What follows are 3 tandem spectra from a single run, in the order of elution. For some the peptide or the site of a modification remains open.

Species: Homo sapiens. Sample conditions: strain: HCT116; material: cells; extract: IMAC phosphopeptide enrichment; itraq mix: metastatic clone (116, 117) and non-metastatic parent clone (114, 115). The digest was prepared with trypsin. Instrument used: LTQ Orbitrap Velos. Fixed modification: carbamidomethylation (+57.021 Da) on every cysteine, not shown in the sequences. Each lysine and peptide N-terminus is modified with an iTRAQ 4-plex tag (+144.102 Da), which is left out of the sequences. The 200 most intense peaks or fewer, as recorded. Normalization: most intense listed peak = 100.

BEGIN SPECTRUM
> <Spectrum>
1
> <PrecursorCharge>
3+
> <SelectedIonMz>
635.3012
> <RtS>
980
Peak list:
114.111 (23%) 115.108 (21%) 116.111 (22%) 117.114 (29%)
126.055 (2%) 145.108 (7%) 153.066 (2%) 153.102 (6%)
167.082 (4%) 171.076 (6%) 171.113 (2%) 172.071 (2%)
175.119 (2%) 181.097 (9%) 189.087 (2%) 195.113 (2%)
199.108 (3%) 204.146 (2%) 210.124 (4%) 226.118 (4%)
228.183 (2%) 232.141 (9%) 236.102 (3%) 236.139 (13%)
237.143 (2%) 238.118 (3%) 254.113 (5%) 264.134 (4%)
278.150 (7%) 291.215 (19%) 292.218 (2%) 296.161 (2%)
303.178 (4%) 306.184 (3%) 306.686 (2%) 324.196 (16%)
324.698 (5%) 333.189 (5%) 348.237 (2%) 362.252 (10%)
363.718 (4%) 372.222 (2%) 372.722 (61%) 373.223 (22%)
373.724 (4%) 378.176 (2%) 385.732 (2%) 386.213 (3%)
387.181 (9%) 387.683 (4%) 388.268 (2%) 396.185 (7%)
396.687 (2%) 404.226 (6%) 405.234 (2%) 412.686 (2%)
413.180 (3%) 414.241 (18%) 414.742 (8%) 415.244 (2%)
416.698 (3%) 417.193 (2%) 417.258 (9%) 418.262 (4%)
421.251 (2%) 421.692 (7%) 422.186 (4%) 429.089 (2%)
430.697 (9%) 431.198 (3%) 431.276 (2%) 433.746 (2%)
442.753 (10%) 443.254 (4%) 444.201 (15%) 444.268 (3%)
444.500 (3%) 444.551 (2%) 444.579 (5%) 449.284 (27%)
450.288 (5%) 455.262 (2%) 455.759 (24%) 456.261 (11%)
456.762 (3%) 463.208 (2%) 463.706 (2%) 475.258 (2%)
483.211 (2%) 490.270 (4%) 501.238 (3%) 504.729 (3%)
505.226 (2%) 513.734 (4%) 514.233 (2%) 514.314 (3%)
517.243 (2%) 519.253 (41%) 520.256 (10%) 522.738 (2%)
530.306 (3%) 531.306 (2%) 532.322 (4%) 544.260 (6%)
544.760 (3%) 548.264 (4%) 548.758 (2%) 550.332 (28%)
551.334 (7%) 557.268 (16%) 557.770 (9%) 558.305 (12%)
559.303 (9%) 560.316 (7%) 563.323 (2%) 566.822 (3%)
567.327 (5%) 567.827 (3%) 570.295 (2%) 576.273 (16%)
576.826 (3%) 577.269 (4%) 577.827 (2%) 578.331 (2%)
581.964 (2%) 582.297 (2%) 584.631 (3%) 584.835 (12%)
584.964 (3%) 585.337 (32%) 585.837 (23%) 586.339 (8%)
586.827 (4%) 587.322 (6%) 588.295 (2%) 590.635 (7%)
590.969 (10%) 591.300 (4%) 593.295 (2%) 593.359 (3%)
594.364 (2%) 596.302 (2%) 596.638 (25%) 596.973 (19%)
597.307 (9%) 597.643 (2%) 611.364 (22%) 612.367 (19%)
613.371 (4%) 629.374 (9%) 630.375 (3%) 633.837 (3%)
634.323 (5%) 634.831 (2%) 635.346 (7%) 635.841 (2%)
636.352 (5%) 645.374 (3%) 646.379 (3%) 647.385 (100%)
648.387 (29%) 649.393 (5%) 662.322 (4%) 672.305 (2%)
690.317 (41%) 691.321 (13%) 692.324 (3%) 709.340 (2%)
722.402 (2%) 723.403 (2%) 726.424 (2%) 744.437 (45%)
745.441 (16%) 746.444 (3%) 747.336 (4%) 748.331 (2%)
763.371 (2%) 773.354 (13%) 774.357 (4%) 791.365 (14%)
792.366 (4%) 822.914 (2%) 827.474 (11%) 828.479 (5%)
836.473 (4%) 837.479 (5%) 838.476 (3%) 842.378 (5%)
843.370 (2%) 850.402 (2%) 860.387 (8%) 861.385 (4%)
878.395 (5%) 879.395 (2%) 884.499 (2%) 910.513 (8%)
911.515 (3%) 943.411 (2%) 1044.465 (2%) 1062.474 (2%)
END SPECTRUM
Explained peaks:
m/z 291.215: y1 +K
m/z 362.252: y2 +A
m/z 449.284: y3 +S
m/z 550.332: y4 +T
m/z 647.385: y5 +P
m/z 324.196: y5++
m/z 744.437: y6 +P
m/z 372.722: y6++
m/z 557.268: y9++ +STT(ph)
m/z 232.141: b1 +S
m/z 303.178: b2 +A
m/z 404.226: b3 +T
m/z 519.253: b4 +D
m/z 576.273: b5 +G
m/z 690.317: b6 +N
m/z 791.365: b7 +T
m/z 878.395: b8 +S
m/z 431.276: y3-H2O
m/z 532.322: y4-H2O
m/z 629.374: y5-H2O
m/z 726.424: y6-H2O
m/z 363.718: y6-H2O++
m/z 827.474: y7-H3PO4
m/z 414.241: y7-H3PO4++
m/z 548.264: y9-H2O++
m/z 548.758: y9-NH3++
m/z 386.213: b3-H2O
m/z 501.238: b4-H2O
m/z 672.305: b6-H2O
m/z 773.354: b7-H2O
m/z 860.387: b8-H2O
m/z 1062.474: b10-H3PO4
m/z 204.146: a1
m/z 662.322: a6
m/z 763.371: a7
m/z 850.402: a8
m/z 171.076: internal-TS-H2O
m/z 171.113: internal-PT-CO
m/z 172.071: internal-GN
m/z 181.097: internal-PT-H2O
m/z 189.087: internal-TS
m/z 195.113: internal-PP
m/z 199.108: internal-PT
m/z 278.150: internal-PPT-H2O
m/z 296.161: internal-PPT
m/z 145.108: intact tag
m/z 114.111: reporter ion
m/z 115.108: reporter ion
m/z 116.111: reporter ion
m/z 117.114: reporter ion
m/z 292.218: y1 13C
m/z 324.698: y5++ 13C
m/z 373.223: y6++ 13C
m/z 373.724: y6++ 13C2
m/z 414.742: y7-H3PO4++ 13C
m/z 415.244: y7-H3PO4++ 13C2
m/z 450.288: y3 13C
m/z 520.256: b4 13C
m/z 551.334: y4 13C
m/z 557.770: y9++ 13C
m/z 630.375: y5-H2O 13C
m/z 648.387: y5 13C
m/z 649.393: y5 13C2
m/z 691.321: b6 13C
m/z 692.324: b6 13C2
m/z 745.441: y6 13C
m/z 746.444: y6 13C2
m/z 774.357: b7-H2O 13C
m/z 792.366: b7 13C
m/z 828.479: y7-H3PO4 13C
m/z 861.385: b8-H2O 13C
m/z 879.395: b8 13C
Shortlist:
  SATDGNTSTT(ph)PPTSAK | 0.90
Modifications: phosphorylation on T10
Chemical formula: C69[13C]6H127N20[15N]2O33P
Measured neutral mass: 1902.882 Da

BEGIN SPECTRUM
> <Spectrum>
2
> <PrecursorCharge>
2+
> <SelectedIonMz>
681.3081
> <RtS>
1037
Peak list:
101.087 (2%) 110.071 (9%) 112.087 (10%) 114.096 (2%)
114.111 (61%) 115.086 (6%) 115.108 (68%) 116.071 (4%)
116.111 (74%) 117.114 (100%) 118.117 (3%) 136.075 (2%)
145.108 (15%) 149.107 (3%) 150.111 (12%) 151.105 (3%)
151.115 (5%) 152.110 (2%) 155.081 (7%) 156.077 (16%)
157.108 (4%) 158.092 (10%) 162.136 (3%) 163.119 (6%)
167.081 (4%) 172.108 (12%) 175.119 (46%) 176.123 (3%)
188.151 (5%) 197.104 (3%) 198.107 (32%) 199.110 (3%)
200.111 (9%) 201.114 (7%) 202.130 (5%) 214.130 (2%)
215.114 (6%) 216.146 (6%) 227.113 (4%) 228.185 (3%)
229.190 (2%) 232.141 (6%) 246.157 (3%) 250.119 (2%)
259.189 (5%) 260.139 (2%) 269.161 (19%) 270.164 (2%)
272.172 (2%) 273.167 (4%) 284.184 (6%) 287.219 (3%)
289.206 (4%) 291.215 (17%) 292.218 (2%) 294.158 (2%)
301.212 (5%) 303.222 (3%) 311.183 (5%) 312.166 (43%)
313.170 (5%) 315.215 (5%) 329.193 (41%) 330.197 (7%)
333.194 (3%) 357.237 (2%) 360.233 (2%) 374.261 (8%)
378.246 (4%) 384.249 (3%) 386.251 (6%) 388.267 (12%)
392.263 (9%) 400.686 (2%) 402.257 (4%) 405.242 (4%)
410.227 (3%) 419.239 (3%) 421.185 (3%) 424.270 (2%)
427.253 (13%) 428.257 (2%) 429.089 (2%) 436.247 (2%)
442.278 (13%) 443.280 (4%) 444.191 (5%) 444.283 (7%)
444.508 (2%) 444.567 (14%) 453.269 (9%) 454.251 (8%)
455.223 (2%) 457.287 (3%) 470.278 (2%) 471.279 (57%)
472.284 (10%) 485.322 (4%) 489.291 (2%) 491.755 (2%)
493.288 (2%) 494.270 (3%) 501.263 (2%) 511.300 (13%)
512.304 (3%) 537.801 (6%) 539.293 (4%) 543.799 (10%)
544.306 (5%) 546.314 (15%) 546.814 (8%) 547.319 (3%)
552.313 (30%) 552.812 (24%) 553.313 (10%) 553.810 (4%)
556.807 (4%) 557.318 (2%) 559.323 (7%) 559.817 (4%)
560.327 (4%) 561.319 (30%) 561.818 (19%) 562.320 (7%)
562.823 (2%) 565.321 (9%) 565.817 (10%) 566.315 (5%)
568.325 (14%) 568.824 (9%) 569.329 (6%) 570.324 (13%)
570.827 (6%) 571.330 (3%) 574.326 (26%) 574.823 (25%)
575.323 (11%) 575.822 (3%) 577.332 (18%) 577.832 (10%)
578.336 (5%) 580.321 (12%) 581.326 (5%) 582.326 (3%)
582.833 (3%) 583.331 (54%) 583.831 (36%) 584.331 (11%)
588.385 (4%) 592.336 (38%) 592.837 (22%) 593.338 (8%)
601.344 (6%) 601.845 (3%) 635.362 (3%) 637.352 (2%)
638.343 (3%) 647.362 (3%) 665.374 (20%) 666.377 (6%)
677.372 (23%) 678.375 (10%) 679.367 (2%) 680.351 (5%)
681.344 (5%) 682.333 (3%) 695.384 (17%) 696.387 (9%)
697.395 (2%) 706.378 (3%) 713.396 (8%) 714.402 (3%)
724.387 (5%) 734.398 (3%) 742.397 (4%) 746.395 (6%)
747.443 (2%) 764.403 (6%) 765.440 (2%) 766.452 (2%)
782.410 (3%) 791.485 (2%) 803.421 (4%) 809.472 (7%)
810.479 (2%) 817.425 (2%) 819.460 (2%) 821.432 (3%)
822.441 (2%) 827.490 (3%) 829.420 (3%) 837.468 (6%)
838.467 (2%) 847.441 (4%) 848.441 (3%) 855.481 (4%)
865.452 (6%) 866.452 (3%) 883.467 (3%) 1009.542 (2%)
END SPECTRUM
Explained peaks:
m/z 175.119: y1 +R
m/z 232.141: y2 +G
m/z 329.193: y3 +P
m/z 442.278: y4 +L
m/z 301.212: b1 +R
m/z 402.257: b2 +T
m/z 157.108: y1-H2O
m/z 158.092: y1-NH3
m/z 214.130: y2-H2O
m/z 215.114: y2-NH3
m/z 311.183: y3-H2O
m/z 312.166: y3-NH3
m/z 424.270: y4-H2O
m/z 511.300: y5-H3PO4
m/z 695.384: y7-H3PO4
m/z 384.249: b2-H2O
m/z 471.279: b3-H3PO4
m/z 374.261: a2
m/z 112.087: imm(R-NH3)
m/z 145.108: intact tag
m/z 114.111: reporter ion
m/z 115.108: reporter ion
m/z 116.111: reporter ion
m/z 117.114: reporter ion
m/z 118.117: reporter ion 13C
m/z 176.123: y1 13C
m/z 313.170: y3-NH3 13C
m/z 330.197: y3 13C
m/z 443.280: y4 13C
m/z 472.284: b3-H3PO4 13C
m/z 512.304: y5-H3PO4 13C
m/z 696.387: y7-H3PO4 13C
m/z 697.395: y7-H3PO4 13C2
Shortlist:
  RTS(ph)PSS(ph)LPGR | 0.70
  RT(ph)SPSS(ph)LPGR | 0.15
  RTS(ph)PS(ph)SLPGR | 0.10
These differ only in where the modification sits.
Measured neutral mass: 1360.602 Da

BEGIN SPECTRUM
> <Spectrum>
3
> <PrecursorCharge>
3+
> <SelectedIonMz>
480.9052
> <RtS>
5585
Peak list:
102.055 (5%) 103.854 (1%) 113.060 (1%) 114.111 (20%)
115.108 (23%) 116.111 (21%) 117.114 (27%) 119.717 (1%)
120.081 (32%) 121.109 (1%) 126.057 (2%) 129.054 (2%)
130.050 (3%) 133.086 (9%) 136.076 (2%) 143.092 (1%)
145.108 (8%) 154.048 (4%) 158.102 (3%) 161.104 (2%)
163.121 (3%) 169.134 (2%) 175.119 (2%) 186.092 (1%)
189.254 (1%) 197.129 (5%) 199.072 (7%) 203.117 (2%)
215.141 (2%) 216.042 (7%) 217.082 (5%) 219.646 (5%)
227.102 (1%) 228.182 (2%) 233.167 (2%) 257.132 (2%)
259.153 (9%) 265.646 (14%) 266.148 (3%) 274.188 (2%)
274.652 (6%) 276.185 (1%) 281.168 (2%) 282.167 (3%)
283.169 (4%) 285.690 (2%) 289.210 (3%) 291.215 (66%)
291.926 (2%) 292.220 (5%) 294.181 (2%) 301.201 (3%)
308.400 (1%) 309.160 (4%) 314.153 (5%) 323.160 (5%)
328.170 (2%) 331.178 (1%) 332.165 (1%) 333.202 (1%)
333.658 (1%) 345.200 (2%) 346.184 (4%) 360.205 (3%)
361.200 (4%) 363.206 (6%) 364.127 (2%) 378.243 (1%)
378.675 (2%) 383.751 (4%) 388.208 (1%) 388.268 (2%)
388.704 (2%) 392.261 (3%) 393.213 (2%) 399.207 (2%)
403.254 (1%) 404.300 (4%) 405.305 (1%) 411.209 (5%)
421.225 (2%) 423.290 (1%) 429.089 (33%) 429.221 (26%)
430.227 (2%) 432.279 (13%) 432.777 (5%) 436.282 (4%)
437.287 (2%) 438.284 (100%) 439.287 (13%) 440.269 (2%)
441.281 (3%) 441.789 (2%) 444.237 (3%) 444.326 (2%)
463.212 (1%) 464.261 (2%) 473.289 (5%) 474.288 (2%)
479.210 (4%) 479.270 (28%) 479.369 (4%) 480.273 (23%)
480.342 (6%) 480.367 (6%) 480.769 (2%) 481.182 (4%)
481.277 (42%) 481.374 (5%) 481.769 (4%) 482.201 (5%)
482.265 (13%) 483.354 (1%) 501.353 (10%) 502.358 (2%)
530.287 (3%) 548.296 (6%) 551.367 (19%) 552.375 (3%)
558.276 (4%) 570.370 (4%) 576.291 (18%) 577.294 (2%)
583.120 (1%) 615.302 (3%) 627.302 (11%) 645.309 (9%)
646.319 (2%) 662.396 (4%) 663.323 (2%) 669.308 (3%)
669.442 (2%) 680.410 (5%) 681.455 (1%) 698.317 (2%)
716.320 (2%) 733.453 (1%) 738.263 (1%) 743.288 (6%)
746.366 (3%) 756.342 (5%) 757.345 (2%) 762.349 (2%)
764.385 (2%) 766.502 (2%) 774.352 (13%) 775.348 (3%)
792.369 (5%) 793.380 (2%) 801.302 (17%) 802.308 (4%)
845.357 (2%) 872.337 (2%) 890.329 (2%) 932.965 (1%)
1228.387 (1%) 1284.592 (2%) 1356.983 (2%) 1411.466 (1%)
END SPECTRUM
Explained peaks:
m/z 291.215: y1 +K
m/z 438.284: y2 +F
m/z 219.646: y2++
m/z 551.367: y3 +I
m/z 276.185: y3++
m/z 680.410: y4 +E
m/z 259.153: b1 +N
m/z 346.184: b2 +S
m/z 274.188: y1-NH3
m/z 662.396: y4-H2O
m/z 328.170: b2-H2O
m/z 429.221: b3-H3PO4
m/z 576.291: b4-H3PO4
m/z 663.323: b5-H3PO4
m/z 743.288: b5-H2O
m/z 792.369: b6-H3PO4
m/z 872.337: b6-H2O
m/z 199.072: internal-SE-H2O
m/z 217.082: internal-SE
m/z 102.055: imm(E)
m/z 120.081: imm(F)
m/z 145.108: intact tag
m/z 114.111: reporter ion
m/z 115.108: reporter ion
m/z 116.111: reporter ion
m/z 117.114: reporter ion
m/z 292.220: y1 13C
m/z 430.227: b3-H3PO4 13C
m/z 439.287: y2 13C
m/z 552.375: y3 13C
m/z 577.294: b4-H3PO4 13C
Shortlist:
  NST(ph)FSEIFK | 0.95
Modifications: phosphorylation on T3
Chemical formula: C57[13C]6H98N13[15N]2O21P
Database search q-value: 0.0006
Measured neutral mass: 1439.694 Da